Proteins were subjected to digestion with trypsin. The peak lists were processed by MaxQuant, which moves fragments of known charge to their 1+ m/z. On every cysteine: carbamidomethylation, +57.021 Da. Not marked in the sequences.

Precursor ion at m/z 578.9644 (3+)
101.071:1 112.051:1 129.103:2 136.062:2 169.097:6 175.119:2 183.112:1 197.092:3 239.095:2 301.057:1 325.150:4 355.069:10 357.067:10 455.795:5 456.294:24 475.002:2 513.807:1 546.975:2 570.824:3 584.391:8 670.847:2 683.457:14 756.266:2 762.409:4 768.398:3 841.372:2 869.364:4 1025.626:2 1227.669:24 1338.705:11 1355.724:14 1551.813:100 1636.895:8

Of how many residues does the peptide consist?
It contains 15 residues.

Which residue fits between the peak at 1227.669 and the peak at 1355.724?
Observed 128.055, residue mass 128.059, matched to glutamine (Q).

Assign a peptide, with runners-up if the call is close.
IS[+79.9663]VQSDDNIVKPALR
Reliability: 99%
Runners-up: nothing close

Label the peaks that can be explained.
- y_4, 456.294
- y_11, 1227.669
- y_6, 683.457
- y_12, 1355.724
- y_12-NH3, 1338.705
- y_5, 584.391
- internal PA, 169.097
- y_8(2+), 455.795
- y_14-H3PO4(2+), 762.409
- y_10(2+), 570.824
- b_8-H3PO4, 841.372
- y_1, 175.119
- immonium Q, 101.071
- b_2-H3PO4, 183.112